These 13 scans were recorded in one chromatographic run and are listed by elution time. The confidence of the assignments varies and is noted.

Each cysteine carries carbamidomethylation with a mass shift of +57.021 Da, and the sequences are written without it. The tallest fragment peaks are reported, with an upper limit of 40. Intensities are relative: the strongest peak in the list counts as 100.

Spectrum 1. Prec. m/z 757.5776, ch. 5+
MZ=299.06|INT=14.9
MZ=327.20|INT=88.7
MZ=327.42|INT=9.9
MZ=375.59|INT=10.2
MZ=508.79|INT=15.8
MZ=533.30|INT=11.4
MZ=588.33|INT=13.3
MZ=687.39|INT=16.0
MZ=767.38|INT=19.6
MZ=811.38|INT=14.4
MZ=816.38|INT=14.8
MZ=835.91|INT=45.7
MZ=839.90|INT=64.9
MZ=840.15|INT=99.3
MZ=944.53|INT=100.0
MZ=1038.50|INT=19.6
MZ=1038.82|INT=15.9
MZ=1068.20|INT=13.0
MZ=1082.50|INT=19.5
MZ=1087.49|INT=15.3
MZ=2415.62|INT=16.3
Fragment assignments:
| m/z | ion |
|---|---|
| 327.20 | b3 |
| 508.79 | y9++ |
| 588.33 | y4 |
| 687.39 | y5 |
| 767.38 | y14++ |
| 835.91 | y15++ |
Putative IDs:
1) VVQVPFDSSGLHTNKTMAAQHGMVDDGSGKVQVWR isolated at M+2	low, 60%
2) something else	low, 40%

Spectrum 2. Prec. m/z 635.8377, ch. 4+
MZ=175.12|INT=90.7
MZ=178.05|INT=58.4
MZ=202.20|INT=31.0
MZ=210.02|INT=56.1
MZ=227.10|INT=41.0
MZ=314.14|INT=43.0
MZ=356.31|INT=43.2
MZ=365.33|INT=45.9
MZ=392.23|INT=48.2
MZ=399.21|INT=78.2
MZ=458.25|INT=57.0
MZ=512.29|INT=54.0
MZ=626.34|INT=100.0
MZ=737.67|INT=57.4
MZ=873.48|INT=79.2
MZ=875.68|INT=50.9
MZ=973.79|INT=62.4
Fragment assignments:
| m/z | ion |
|---|---|
| 175.12 | y1 |
| 314.14 | SPE internal |
| 399.21 | y3 |
| 512.29 | y4 |
| 626.34 | y5 |
Putative IDs:
1) FKGPTFGIKSPEVEGPELNISHR isolated at M+1	low, 60%
2) something else	low, 40%

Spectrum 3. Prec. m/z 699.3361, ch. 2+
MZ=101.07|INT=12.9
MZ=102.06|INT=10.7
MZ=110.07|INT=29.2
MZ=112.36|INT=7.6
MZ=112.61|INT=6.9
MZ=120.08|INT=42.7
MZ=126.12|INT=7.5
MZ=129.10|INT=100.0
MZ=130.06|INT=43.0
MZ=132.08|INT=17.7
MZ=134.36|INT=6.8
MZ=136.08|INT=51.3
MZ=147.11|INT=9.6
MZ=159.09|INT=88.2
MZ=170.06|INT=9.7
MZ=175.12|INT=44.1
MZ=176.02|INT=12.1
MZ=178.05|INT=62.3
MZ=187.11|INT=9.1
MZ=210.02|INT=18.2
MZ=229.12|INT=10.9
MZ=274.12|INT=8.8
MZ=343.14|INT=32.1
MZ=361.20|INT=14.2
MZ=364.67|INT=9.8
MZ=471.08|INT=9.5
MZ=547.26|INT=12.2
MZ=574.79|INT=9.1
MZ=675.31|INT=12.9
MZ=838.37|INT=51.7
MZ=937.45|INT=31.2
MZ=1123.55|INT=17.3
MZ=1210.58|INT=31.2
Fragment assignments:
| m/z | ion |
|---|---|
| 101.07 | immonium Q |
| 102.06 | immonium E |
| 136.08 | immonium Y |
| 159.09 | immonium W |
| 175.12 | y1 |
| 187.11 | SV internal |
| 274.12 | b2 |
| 343.14 | b3-H2O |
| 361.20 | y2 |
| 547.26 | y4 |
| 675.31 | y5 |
| 838.37 | y6 |
| 937.45 | y7 |
| 1123.55 | y9 |
| 1210.58 | y10 |
Putative IDs:
1) WSSVVYQGEWR isolated at M+1	high, 99%
Formula: C65H89N17O18; Monoisotopic mass: 1395.6571 Da; Share of listed intensity explained: 51%; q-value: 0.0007; Organism: Salmo salar

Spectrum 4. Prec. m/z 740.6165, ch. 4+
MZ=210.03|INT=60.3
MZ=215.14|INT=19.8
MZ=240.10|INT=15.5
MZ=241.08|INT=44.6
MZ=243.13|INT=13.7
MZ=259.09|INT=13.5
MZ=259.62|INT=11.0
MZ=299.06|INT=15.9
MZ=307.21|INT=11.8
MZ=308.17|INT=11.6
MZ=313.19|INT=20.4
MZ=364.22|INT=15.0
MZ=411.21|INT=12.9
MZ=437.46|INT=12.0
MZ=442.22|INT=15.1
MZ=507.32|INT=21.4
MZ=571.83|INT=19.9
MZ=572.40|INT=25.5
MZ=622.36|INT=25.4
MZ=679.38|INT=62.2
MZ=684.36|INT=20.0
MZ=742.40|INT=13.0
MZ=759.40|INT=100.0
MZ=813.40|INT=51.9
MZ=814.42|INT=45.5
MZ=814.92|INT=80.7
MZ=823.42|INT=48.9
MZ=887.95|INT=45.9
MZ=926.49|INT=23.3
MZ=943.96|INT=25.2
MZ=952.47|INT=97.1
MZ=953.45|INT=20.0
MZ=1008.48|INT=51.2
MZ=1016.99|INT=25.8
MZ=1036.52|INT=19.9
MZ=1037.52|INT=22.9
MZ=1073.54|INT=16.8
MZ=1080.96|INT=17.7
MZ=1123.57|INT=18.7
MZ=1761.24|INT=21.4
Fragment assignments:
| m/z | ion |
|---|---|
| 215.14 | LE-CO internal |
| 241.08 | EE-H2O internal |
| 243.13 | LE internal |
| 259.09 | EE internal |
| 313.19 | b3 |
| 507.32 | y8++ |
| 571.83 | y9++ |
| 572.40 | y4 |
| 622.36 | y10++ |
| 679.38 | y11++ |
| 684.36 | b6 |
| 759.40 | y12++ |
| 813.40 | b7 |
| 814.42 | y13-H2O++ |
| 814.92 | y13-NH3++ |
| 823.42 | y13++ |
| 887.95 | y14++ |
| 926.49 | b8 |
| 943.96 | y15-NH3++ |
| 952.47 | y15++ |
| 1008.48 | y16-NH3++ |
| 1016.99 | y16++ |
| 1037.52 | b9-H2O |
| 1073.54 | y17++ |
Putative IDs:
1) IAQLEEELEEEQCNTELVNDRLKR isolated at M+1	high, 99%
Formula: C122H204N36O47S; Monoisotopic mass: 2957.4400 Da; Share of listed intensity explained: 76%; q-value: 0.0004

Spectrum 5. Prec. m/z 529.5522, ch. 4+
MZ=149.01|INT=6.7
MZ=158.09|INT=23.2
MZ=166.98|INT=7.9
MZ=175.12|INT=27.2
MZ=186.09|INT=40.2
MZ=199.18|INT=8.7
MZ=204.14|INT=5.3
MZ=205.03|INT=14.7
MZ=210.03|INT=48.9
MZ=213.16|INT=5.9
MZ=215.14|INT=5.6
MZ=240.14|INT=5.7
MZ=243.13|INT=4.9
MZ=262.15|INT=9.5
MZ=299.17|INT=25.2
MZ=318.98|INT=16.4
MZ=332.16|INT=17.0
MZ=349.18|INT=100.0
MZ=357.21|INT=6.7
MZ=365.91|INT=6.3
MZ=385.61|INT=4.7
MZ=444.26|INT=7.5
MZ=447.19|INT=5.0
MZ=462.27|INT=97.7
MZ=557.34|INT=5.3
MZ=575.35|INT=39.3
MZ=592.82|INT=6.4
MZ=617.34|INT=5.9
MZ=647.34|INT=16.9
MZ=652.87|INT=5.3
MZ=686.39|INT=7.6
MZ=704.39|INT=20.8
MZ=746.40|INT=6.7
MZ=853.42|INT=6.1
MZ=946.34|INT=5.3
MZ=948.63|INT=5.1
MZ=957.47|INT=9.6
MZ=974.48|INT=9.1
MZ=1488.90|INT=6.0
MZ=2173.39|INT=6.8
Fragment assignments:
| m/z | ion |
|---|---|
| 158.09 | a2 |
| 175.12 | y1 |
| 186.09 | b2 |
| 213.16 | VL internal |
| 215.14 | IE-CO internal |
| 243.13 | IE internal |
| 262.15 | y2 |
| 299.17 | b3 |
| 332.16 | y3-NH3 |
| 349.18 | y3 |
| 357.21 | EKV internal |
| 444.26 | y4-H2O |
| 462.27 | y4 |
| 557.34 | y5-H2O |
| 575.35 | y5 |
| 592.82 | b12++ |
| 686.39 | y6-H2O |
| 704.39 | y6 |
| 957.47 | b10 |
Putative IDs:
1) NAIKGAGTDEKVLIEILSSR isolated at M+1	high, 99%
Formula: C91H160N26O31; Monoisotopic mass: 2113.1743 Da; Share of listed intensity explained: 69%; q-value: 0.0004

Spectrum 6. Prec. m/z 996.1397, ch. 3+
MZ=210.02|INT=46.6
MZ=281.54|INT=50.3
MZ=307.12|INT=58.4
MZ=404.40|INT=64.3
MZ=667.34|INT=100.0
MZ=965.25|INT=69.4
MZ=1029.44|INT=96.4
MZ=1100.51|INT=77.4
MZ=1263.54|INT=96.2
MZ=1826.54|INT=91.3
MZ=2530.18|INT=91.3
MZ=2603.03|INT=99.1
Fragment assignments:
| m/z | ion |
|---|---|
| 667.34 | y5 |
| 1029.44 | y8 |
| 1100.51 | y9 |
| 1263.54 | y10 |
Putative IDs:
1) GQLPAFKHGDNILNESYAACMYLESR isolated at M+2	low, 55%
2) something else	low, 45%

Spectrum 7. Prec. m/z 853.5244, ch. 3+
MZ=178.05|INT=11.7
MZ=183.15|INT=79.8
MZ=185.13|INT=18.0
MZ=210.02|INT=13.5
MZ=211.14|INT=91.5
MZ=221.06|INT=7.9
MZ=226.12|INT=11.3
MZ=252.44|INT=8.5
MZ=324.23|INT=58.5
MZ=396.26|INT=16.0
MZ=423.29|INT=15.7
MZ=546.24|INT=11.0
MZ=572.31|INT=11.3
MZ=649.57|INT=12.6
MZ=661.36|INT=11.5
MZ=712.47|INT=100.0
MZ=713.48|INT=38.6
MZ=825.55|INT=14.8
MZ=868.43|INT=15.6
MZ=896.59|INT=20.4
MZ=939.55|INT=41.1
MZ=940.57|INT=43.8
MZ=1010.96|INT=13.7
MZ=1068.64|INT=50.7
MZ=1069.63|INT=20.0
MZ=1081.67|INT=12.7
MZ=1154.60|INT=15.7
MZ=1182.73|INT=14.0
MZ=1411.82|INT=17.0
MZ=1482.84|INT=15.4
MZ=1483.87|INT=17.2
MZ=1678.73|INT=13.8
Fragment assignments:
| m/z | ion |
|---|---|
| 226.12 | APG internal |
| 324.23 | PII internal |
| 396.26 | b4 |
| 423.29 | PIIV internal |
| 712.47 | y6 |
| 825.55 | y7 |
| 896.59 | y8 |
| 939.55 | y18++ |
| 1068.64 | y10 |
| 1182.73 | b24-H2O++ |
| 1411.82 | y13 |
| 1482.84 | y14 |
Putative IDs:
1) GKPIIVAPGLKAETLGDALPLIITR isolated at M+2	fairly high, 90%
Formula: C118H206N30O32; Monoisotopic mass: 2555.5414 Da; Share of listed intensity explained: 44%; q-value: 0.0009; Organism: Salmo salar

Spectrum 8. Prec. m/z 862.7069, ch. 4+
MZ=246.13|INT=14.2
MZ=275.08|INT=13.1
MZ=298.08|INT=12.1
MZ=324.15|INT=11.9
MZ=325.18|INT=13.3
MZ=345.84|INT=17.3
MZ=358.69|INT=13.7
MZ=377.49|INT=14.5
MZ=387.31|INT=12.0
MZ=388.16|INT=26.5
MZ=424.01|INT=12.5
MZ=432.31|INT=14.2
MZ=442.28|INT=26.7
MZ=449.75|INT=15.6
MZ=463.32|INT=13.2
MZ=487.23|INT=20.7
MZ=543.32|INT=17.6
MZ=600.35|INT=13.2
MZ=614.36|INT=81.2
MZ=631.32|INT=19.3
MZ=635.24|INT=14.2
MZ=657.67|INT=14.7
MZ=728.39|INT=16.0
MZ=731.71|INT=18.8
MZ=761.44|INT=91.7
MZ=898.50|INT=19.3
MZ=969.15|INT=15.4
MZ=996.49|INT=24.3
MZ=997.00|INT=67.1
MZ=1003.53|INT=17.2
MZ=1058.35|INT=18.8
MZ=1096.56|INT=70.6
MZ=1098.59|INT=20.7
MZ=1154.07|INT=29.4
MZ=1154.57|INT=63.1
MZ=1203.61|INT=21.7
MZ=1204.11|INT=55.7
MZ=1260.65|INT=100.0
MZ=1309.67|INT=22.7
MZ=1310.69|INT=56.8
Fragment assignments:
| m/z | ion |
|---|---|
| 358.69 | b6++ |
| 388.16 | NCI internal |
| 442.28 | y4 |
| 449.75 | y8++ |
| 487.23 | NCIV internal |
| 543.32 | y5 |
| 614.36 | y6 |
| 631.32 | y11++ |
| 761.44 | y7 |
| 898.50 | y8 |
| 996.49 | y16++ |
| 997.00 | y16++ isotope |
| 1096.56 | y18++ |
| 1154.07 | y19++ |
| 1154.57 | y19++ isotope |
| 1203.61 | y20++ |
| 1204.11 | y20++ isotope |
| 1309.67 | y22++ |
Putative IDs:
1) TLVKNCIVLVDSLPYRQWYEAHFATPLGR isolated at M+1	fairly high, 85%
2) something else	very low, 15%
Formula: C159H244N42O42S; Monoisotopic mass: 3445.7969 Da; Share of listed intensity explained: 60%; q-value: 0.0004

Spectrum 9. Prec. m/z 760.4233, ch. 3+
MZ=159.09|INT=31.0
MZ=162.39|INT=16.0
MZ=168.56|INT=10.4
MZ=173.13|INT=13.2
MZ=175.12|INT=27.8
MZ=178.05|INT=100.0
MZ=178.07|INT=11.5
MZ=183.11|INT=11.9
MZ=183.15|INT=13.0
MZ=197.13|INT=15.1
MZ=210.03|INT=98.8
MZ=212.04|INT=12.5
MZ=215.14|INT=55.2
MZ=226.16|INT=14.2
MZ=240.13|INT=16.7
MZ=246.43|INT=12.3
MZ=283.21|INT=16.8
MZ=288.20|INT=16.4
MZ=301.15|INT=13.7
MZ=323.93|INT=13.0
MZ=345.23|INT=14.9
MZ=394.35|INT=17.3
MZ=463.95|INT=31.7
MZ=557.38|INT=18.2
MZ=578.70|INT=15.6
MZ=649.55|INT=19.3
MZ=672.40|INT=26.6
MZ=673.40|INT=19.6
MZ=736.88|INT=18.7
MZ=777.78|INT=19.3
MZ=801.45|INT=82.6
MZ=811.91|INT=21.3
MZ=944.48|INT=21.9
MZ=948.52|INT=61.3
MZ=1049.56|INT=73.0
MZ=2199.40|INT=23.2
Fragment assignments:
| m/z | ion |
|---|---|
| 175.12 | y1 |
| 215.14 | a2 |
| 301.15 | KDG internal |
| 345.23 | y3 |
| 557.38 | y5 |
| 672.40 | y6 |
| 801.45 | y7 |
| 948.52 | y8 |
| 1049.56 | y9 |
Putative IDs:
1) EIKDGKLVMTLTFEDIVAVR isolated at M+2	fairly high, 90%
Formula: C102H173N25O31S; Monoisotopic mass: 2276.2450 Da; Share of listed intensity explained: 37%; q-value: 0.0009; Organism: Salmo salar

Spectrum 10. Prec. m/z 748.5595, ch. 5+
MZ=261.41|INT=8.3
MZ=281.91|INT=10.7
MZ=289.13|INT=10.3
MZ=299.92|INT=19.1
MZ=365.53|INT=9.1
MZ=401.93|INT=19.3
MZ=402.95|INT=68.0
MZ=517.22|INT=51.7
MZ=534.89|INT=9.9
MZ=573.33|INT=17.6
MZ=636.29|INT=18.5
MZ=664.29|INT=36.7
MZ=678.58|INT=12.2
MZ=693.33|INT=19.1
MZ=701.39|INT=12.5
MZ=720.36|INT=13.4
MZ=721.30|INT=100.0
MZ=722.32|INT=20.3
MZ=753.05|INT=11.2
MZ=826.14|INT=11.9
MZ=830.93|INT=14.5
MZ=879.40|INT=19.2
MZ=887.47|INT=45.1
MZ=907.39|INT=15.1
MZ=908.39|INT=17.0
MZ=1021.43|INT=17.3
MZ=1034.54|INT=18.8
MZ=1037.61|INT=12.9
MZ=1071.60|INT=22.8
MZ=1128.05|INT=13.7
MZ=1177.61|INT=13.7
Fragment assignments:
| m/z | ion |
|---|---|
| 289.13 | CK internal |
| 517.22 | b4 |
| 573.33 | y5 |
| 636.29 | a5 |
| 664.29 | b5 |
| 701.39 | y6 |
| 721.30 | b6 |
| 879.40 | a7 |
| 887.47 | y7 |
| 907.39 | b7 |
| 908.39 | b7 isotope |
| 1021.43 | b8 |
| 1071.60 | y9 |
Putative IDs:
1) RCEAFGWNTYVVDGHDVEELCKALWQAQQVK isolated at M+2	fairly high, 90%
Formula: C165H246N46O50S2; Monoisotopic mass: 3735.7562 Da; Share of listed intensity explained: 56%; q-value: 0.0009

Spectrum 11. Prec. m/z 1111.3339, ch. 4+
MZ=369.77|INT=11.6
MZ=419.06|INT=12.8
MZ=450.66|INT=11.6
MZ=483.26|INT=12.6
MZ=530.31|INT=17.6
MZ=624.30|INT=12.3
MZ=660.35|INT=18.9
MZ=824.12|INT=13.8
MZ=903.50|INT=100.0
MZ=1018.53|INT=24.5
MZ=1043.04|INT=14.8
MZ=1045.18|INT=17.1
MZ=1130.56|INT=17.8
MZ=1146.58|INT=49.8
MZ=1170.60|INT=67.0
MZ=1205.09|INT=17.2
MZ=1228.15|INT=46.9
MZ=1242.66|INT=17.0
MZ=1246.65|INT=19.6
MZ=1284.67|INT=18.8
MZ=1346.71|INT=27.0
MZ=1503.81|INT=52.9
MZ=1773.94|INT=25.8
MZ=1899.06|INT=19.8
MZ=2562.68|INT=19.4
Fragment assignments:
| m/z | ion |
|---|---|
| 530.31 | y4 |
| 903.50 | y7 |
| 1018.53 | y8 |
| 1146.58 | y9 |
| 1170.60 | b20++ |
| 1346.71 | y11 |
| 1773.94 | y16 |
Putative IDs:
1) AVLFCLSEDKKHIILEEGQEILTGDVGVTVQDPYLHFVK isolated at M+2	low, 60%
2) something else	low, 40%

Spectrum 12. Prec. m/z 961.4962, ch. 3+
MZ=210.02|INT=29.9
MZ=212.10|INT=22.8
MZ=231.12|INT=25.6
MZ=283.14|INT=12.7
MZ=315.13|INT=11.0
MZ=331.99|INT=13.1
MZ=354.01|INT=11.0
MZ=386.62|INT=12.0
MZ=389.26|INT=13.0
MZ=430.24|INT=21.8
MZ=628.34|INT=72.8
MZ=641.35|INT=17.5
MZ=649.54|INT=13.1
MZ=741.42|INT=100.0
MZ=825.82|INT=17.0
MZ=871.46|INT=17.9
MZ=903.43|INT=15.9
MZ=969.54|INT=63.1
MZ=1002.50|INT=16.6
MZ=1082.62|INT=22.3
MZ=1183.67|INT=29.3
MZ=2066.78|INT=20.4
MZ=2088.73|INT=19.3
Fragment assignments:
| m/z | ion |
|---|---|
| 212.10 | PN internal |
| 231.12 | b2 |
| 283.14 | PNA internal |
| 430.24 | y4 |
| 628.34 | y6 |
| 641.35 | PETTLV internal |
| 741.42 | y7 |
| 903.43 | b8 |
| 969.54 | y9 |
| 1002.50 | b9 |
| 1082.62 | y10 |
| 1183.67 | y11 |
Putative IDs:
1) VMMPETTLVSPNAAGAGATIIDIPTPGTR isolated at M+1	medium, 80%
2) VMMPETTLVSPN(deam)AAGAGATIIDIPTPGTR	very low, 10%
Organism: Salmo salar

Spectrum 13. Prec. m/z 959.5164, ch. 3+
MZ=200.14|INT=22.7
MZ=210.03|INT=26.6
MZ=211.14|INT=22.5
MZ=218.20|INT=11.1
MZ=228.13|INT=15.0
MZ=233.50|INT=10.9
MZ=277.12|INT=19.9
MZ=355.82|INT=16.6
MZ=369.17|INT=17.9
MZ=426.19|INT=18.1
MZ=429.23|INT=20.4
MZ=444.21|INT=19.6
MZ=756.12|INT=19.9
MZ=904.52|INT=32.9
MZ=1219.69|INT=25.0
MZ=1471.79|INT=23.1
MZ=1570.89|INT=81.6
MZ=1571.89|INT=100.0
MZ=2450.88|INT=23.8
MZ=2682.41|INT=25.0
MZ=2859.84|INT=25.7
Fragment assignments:
| m/z | ion |
|---|---|
| 429.23 | b4 |
| 904.52 | y8 |
| 1570.89 | y14 |
| 1571.89 | y14 isotope |
Putative IDs:
1) LLSDGALMFEQVPLVEIDGMKLVQTK isolated at M+2	low, 60%
2) something else	low, 40%

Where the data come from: The biological material was derived from Salmo salar. The study tested how diets with graded levels of black soldier fly larvae meal or paste, replacing part of the protein of a fishmeal and plant protein control diet, affect gut health, immune response and the skin mucus proteome of pre-smolt Atlantic salmon. Seven diets (two controls, three larvae meal levels, two larvae paste levels) were fed to triplicate tanks for seven weeks, and skin mucus from three fish per diet was analysed by label-free proteomics. Experimental condition: material: skin mucus; time: 7 weeks of feeding. Proteins were cut into peptides with trypsin. Spectra were acquired by HCD fragmentation; the instrument was Q Exactive.